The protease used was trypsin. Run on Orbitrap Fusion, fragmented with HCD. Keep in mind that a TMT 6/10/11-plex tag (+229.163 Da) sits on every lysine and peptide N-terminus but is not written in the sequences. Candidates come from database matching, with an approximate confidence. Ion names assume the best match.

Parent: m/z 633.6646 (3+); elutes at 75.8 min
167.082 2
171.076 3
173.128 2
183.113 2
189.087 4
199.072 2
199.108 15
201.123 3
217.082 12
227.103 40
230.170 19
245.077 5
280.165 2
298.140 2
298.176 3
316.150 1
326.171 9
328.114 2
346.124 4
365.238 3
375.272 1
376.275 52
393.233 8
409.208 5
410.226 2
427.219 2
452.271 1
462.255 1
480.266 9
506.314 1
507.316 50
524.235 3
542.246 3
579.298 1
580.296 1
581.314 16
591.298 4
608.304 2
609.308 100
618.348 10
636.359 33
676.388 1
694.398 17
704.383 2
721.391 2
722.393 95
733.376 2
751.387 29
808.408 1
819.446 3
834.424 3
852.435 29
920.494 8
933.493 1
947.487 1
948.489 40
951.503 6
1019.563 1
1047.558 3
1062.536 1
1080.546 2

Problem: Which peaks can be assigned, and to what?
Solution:
173.13,int VT-CO
183.11,int VT-H2O
189.09,int SE-CO
199.07,int SE-H2O
199.11,int PE-CO
201.12,int VT
217.08,int SE
227.10,int PE
230.17,intact tag
245.08,int DE
298.14,int VTD-H2O
316.15,int VTD
326.17,int PEV
328.11,int TDE-H2O
346.12,int TDE
365.24,a1+
376.28,y1+
393.23,b1+
427.22,int SEIP
452.27,a2+
462.26,b2-H2O+
480.27,b2+
507.32,y2+
542.25,int PEVTD
580.30,y8-H2O++
581.31,a3+
591.30,b3-H2O+
609.31,b3+
618.35,y3-H2O+
636.36,y3+
694.40,a4+
704.38,b4-H2O+
722.39,b4+
733.38,y4-H2O+
751.39,y4+
819.45,b5+
834.42,y5-H2O+
852.44,y5+
920.49,a6+
933.49,y6-H2O+
948.49,b6+
951.50,y6+
1019.56,a7+
1047.56,b7+
1062.54,y7-H2O+
1080.55,y7+

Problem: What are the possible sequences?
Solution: {"YSEIPEVTDEMK": "confident, 99%"}

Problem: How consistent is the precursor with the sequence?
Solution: theoretical_mz=633.6656; error=-1.5 ppm.